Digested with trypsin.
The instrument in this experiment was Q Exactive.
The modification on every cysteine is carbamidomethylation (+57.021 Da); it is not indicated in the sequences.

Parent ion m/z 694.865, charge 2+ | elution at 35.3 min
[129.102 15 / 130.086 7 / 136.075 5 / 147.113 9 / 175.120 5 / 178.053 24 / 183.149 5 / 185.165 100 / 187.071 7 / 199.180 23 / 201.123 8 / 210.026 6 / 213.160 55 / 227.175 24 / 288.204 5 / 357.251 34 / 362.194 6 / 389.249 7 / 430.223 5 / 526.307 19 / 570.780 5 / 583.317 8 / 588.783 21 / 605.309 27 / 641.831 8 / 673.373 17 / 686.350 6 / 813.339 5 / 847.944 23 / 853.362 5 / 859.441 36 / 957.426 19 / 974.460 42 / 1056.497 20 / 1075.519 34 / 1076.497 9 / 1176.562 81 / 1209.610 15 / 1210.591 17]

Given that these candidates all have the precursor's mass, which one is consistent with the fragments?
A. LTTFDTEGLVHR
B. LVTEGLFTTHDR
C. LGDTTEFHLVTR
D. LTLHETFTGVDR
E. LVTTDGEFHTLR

Result: E, LVTTDGEFHTLR. Matching the b and y ions to the spectrum gives 1 for A, 5 for B, 1 for C, 1 for D and 12 for E.

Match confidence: 0.99
Ion assignments: 175.120: y1; 185.165: a2; 187.071: internal GE; 201.123: internal VT; 213.160: b2; 288.204: y2; 389.249: y3; 430.223: y7²⁺; 526.307: y4; 588.783: y10²⁺; 673.373: y5; 686.350: p-NH3²⁺; 859.441: y7; 957.426: y8-NH3; 974.460: y8; 1075.519: y9; 1176.562: y10